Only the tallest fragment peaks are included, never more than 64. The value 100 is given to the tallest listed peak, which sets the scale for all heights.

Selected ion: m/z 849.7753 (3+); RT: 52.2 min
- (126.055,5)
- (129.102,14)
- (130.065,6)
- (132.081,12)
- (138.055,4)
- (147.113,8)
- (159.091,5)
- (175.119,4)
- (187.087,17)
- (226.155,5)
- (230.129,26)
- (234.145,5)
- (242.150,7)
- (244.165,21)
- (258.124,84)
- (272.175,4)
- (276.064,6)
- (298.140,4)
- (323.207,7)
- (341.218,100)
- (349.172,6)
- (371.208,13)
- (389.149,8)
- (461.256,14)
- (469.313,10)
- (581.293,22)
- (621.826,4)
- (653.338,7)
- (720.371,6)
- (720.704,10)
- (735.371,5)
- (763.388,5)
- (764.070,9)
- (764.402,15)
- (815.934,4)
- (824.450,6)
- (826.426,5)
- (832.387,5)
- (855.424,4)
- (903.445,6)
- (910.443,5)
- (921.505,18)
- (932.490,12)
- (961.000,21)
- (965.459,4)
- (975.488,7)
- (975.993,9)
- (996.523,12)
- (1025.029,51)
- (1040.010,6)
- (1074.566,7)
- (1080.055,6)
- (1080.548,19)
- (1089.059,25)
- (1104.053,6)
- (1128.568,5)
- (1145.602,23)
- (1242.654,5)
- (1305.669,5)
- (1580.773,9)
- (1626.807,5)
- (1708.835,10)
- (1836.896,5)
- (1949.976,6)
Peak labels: y1 +K = 147.113, y2 +P = 244.165, y3 +P = 341.218, y4 +K = 469.313, y7 +PEE = 824.450, y8 +P = 921.505, y8++ = 461.256, y12 = 1305.669, y12++ = 653.338, y17++ = 932.490, y18++ +G = 961.000, y19++ +A = 996.523, y20++ +G = 1025.029, y21++ +Q = 1089.059, y22++ +L = 1145.602, y22+++ = 764.070, b2 +AW = 258.124, b3 +L = 371.208, b10 = 1074.566, b12 +PA = 1242.654, b12++ = 621.826, b15++ +PGE = 763.388, b16 +T = 1626.807, b19 +PPE = 1949.976, b19++ = 975.488, b20++ +E = 1040.010, b21++ +K = 1104.053, y1-H2O = 129.102, y2-H2O = 226.155, y3-H2O = 323.207, y21-H2O++ = 1080.055, y21-NH3++ = 1080.548, a2 = 230.129, internal LQ = 242.150, internal PPEEK = 581.293, imm. W = 159.091, y22+++ isotope = 764.402, b19++ isotope = 975.993
Interpretation: AWLQGAGPHRPAPGETPPEEKPPK 0.99
Theoretical neutral mass: 2546.3030 Da | Mass error: +0.4 ppm | Cleavages seen: 16 of 23 | Protein: Rod outer segment membrane protein 1 (ROM1, P52205) | Position in protein: 322-345 | Species: Bos taurus | Precursor neutral mass: 2546.304 Da | Residues whose order the peaks leave open: A1-W2, P8-R10, P11-A12, P13-E15, P18-E19

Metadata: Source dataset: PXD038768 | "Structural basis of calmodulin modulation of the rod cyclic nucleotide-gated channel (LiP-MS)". This sample is of Bos taurus origin. The sample: material: rod outer segment membranes. Protein digestion was performed with trypsin. Instrument used: Orbitrap Exploris 480. Fragmentation used: HCD.